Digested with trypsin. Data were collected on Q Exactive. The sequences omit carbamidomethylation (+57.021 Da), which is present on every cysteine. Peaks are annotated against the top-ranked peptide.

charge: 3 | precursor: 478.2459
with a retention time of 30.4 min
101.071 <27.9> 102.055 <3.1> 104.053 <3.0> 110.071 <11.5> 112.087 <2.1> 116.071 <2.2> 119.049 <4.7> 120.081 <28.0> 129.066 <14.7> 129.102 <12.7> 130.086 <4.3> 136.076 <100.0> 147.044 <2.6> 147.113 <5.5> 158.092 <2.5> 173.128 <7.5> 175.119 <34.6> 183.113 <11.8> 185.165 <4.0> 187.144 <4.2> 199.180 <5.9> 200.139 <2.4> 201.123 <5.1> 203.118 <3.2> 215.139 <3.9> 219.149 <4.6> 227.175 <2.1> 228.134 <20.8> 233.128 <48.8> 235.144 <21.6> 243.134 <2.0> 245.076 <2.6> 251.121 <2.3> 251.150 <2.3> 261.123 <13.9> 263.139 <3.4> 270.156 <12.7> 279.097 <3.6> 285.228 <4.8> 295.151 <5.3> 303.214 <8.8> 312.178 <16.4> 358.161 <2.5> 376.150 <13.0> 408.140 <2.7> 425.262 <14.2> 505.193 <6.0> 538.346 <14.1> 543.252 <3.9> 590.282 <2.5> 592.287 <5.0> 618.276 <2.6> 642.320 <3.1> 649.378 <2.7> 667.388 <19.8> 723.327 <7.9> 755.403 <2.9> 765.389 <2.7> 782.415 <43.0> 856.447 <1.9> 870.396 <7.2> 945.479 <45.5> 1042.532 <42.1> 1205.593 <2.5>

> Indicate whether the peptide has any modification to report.
The answer is no.

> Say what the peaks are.
y1 +R 175.119, y2 +H 312.178, y3 +L 425.262, y4 +L 538.346, y5 +E 667.388, y6 +D 782.415, y7 +Y 945.479, y8 +P 1042.532, y9 +Y 1205.593, b2 +GA 129.066, b3 +V 228.134, y1-NH3 158.092, y2-NH3 295.151, y5-H2O 649.378, y6-NH3 765.389, a2 101.071, a3 200.139, internal LL-CO 199.180, internal EL-CO 215.139, internal LL 227.175, internal YP-CO 233.128, internal VY-CO 235.144, internal EL 243.134, internal DE 245.076, internal LH 251.150, internal YP 261.123, internal VY 263.139, internal YD 279.097, internal DEL 358.161, internal PYD 376.150, internal YDE 408.140, internal PYDE 505.193, internal PYDEL 618.276, immonium E 102.055, immonium H 110.071, immonium R-NH3 112.087, immonium Y 136.076

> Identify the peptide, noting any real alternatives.
GAVYPYDELLHR
Posterior probability: 99%